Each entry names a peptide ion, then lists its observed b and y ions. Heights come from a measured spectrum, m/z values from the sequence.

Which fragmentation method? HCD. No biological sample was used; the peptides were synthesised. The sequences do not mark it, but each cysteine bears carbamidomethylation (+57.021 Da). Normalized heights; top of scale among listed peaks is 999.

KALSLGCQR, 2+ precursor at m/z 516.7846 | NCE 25
    175.12  124 <y1>
    200.14  233 <b2>
    313.22  225 <b3>
    400.26  89 <b4>
    417.22  36 <y7^2+>
    463.21  58 <y3>
    513.34  211 <b5>
    520.23  624 <y4>
    570.36  25 <b6>
    633.31  317 <y5>
    720.35  829 <y6>
    833.43  881 <y7>
    858.45  29 <b8>
    904.47  999 <y8>

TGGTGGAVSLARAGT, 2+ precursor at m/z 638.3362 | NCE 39
    120.07  21 <y1>
    159.08  568 <b2>
    177.09  15 <y2>
    216.10  551 <b3>
    248.12  10 <y3>
    317.15  57 <b4>
    338.19  4 <y7^2+>
    374.17  19 <b5>
    387.73  5 <y8^2+>
    404.23  124 <y4>
    431.19  17 <b6>
    475.26  260 <y5>
    502.23  31 <b7>
    550.30  9 <b13^2+>
    578.81  6 <b14^2+>
    588.35  218 <y6>
    601.29  9 <b8>
    675.38  999 <y7>
    774.45  561 <y8>
    845.48  229 <y9>
    902.51  323 <y10>
    959.53  545 <y11>
    1028.55  5 <b12>
    1060.57  66 <y12>
    1099.59  14 <b13>
    1117.60  59 <y13>
    1156.61  9 <b14>
    1174.62  32 <y14>

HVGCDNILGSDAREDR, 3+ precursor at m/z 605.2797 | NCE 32
    175.12  171 <y1>
    237.13  384 <b2>
    290.15  90 <y2>
    294.16  16 <b3>
    323.67  250 <y5^2+>
    342.13  11 <b6^2+>
    381.18  5 <y6^2+>
    419.19  11 <y3>
    424.70  11 <y7^2+>
    453.21  20 <y8^2+>
    509.75  39 <y9^2+>
    566.29  18 <y10^2+>
    623.31  200 <y11^2+>
    646.33  47 <y5>
    680.83  36 <y12^2+>
    683.26  35 <b6>
    760.84  38 <y13^2+>
    762.85  17 <b14^2+>
    789.35  999 <y14^2+>
    796.34  37 <b7>
    820.36  29 <b15^2+>
    838.89  358 <y15^2+>
    905.41  17 <y8>
    909.42  7 <b8>
    1018.49  14 <y9>
    1168.51  23 <b11>

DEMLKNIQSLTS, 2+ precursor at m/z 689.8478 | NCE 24
    106.05  167 <y1>
    207.10  700 <y2>
    245.08  364 <b2>
    320.18  73 <y3>
    376.12  170 <b3>
    407.21  79 <y4>
    486.74  65 <b8^2+>
    489.20  131 <b4>
    530.26  297 <b9^2+>
    535.27  91 <y5>
    586.80  92 <b10^2+>
    637.33  999 <b11^2+>
    648.36  73 <y6>
    844.42  153 <b7>
    890.49  125 <y8>
    972.48  236 <b8>
    1003.58  60 <y9>
    1059.51  174 <b9>
    1172.60  184 <b10>

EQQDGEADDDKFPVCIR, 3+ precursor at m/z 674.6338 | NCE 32
    175.12  89 <y1>
    258.11  90 <b2>
    288.20  30 <y2>
    322.68  98 <y5^2+>
    396.22  35 <y6^2+>
    448.23  120 <y3>
    460.26  33 <y7^2+>
    517.78  37 <y8^2+>
    547.30  84 <y4>
    575.29  56 <y9^2+>
    632.80  72 <y10^2+>
    644.35  999 <y5>
    668.32  218 <y11^2+>
    732.84  54 <y12^2+>
    761.35  234 <y13^2+>
    791.42  322 <y6>
    818.87  227 <y14^2+>
    882.90  76 <y15^2+>
    919.52  69 <y7>
    1034.55  70 <y8>
    1149.57  48 <y9>
    1264.60  43 <y10>
    1335.64  21 <y11>
    1574.66  9 <b14>

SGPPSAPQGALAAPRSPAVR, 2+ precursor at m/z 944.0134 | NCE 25
    175.12  999 <y1>
    242.11  306 <b3>
    442.28  328 <y4>
    497.24  428 <b6>
    695.90  954 <y14^2+>
    731.42  697 <y15^2+>
    782.46  392 <y7>
    871.99  829 <y18^2+>
    963.49  441 <b11>
    1358.72  322 <b15>
    1390.79  473 <y14>
    1712.91  940 <b19>